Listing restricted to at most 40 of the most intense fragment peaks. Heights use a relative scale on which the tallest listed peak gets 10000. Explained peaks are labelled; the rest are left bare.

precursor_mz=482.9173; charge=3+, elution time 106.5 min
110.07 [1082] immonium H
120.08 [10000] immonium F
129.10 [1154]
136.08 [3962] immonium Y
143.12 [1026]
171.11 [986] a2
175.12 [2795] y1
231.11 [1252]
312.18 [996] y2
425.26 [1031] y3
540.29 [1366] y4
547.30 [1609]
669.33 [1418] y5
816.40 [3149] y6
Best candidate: TPYGIVFEDIHR
Confidence: 99%
Mods: none; Molecular formula: C67H99N17O19; Calculated mass: 1445.7303 Da; Mass error: -0.2 ppm; Explained intensity: 84%; Bonds covered: 6 of 11; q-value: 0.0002; Protein match: Peptidase M16 N-terminal domain-containing protein (ucr-2.3, Q9TZ33); Residues: 149-160; Observed mass: 1445.730 Da

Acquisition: The sample was obtained from Caenorhabditis elegans. Sample details: material: whole animals, neuronal proteins labelled by TurboID; genotype: pkc-1(nj3) loss of function; pan-neuronal TurboID; time: young adult; extract: streptavidin-enriched proteins, total peptides. Digestion enzyme: trypsin. Run on Q Exactive HF, fragmented with HCD.